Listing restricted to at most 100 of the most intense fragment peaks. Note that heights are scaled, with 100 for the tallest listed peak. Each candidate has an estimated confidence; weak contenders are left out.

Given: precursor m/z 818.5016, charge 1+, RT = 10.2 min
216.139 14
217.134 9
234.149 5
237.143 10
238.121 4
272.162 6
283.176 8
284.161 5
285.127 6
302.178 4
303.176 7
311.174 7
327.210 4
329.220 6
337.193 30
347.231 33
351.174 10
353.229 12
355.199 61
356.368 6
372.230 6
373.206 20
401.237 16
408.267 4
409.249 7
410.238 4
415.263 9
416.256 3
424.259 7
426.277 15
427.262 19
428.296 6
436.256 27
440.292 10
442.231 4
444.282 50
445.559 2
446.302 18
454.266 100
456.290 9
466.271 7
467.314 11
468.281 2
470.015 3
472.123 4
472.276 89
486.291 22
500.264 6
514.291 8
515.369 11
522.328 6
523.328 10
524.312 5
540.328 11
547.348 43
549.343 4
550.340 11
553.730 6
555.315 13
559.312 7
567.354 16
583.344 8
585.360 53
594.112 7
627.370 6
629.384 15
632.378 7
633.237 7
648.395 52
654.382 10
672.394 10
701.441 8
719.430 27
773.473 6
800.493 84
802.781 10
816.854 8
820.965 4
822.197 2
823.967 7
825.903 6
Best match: VATTVISK [confident, 99%]
Calculated mass: 817.4909 Da
Error: +4.2 ppm
Cleavages seen: 7 of 7
Source protein: Plasma protease C1 inhibitor (SERPING1, P05155)
Position in protein: 45-52
Organism: Homo sapiens
Residues the ladder does not order: none
Matched peaks: y2 at 234.149, y3 at 347.231, y4 at 446.302, y5 at 547.348, y6 at 648.395, y7 at 719.430, b3 at 272.162, b4 at 373.206, b5 at 472.276, b6 at 585.360, b7 at 672.394, y2-H2O at 216.139, y3-H2O at 329.220, y4-H2O at 428.296, b4-H2O at 355.199, b5-H2O at 454.266, b6-H2O at 567.354, b7-H2O at 654.382, a5 at 444.282, p-H2O at 800.493, int(TVIS) at 401.237, int(TTVI) at 415.263

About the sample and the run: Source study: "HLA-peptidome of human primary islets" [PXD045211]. The origin of the sample is Homo sapiens. Sample conditions: material: pancreatic islets; clinical group: non-diabetic donor; treatment: none (untreated); extract: HLA class I-bound peptides (W6/32 immunoprecipitation). Which protease was used? None; the peptides were measured undigested. The instrument in this experiment was timsTOF SCP.